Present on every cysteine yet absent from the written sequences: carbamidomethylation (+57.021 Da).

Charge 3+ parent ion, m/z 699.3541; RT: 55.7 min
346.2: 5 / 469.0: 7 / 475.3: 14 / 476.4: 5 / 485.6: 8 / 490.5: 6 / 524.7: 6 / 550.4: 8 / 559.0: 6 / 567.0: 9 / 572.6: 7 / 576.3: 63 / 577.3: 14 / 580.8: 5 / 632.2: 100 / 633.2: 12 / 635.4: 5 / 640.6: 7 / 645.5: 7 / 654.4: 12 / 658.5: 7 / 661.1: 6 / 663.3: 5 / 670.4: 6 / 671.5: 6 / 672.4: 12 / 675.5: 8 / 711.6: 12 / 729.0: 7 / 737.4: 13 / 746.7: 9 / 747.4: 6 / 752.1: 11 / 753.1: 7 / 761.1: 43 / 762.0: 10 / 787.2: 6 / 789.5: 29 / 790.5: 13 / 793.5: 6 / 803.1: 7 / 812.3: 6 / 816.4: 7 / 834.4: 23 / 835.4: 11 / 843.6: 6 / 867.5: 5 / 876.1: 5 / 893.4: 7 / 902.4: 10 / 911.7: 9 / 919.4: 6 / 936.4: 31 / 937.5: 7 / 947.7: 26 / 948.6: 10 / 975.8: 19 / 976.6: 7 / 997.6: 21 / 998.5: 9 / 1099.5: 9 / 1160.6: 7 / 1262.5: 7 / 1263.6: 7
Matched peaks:
y3+ +AQK: 346.2
y4+ +E: 475.3
y5+ +T: 576.3
y6+ +V: 675.5
y7+ +N: 789.5
y8+ +M(ox): 936.4
y9+ +Y: 1099.5
y9++: 550.4
y10+ +Y: 1262.5
y10++: 632.2
b6+: 635.4
b8+ +AQ: 834.4
b9+ +Y: 997.6
b10+ +Y: 1160.6
b10++: 580.8
b11++ +M(ox): 654.4
b12++ +N: 711.6
b13++ +V: 761.1
b16++ +TEA: 911.7
b17++ +Q: 975.8
y8-NH3+: 919.4
b13-H2O++: 752.1
b16-H2O++: 902.4
y4+ 13C: 476.4
y5+ 13C: 577.3
y7+ 13C: 790.5
b8+ 13C: 835.4
y8+ 13C: 937.5
b9+ 13C: 998.5
y10+ 13C: 1263.6
Candidates, best first:
  LTLHGLAQYYM(ox)NVTEAQK (very strong, 99%)
Mods: oxidation on M11 | Formula: C93H146N24O29S | Precursor error: -0.2 ppm | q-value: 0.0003 | Protein: RNA helicase (TCDM_04204, V5B1V6) | Location: 253-270 | Neutral mass: 2095.040 Da | Order not shown by the fragments: L1-L6, A7-Q8

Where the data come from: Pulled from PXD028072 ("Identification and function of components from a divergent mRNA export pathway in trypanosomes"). The sample analysed here came from Trypanosoma cruzi Dm28c. The sample: strain: Dm28c; treatment: pull-down bait TcSub2. Protease used: trypsin. Spectrometer: LTQ Orbitrap XL ETD. The fragment scans are low resolution (about ±0.5 m/z).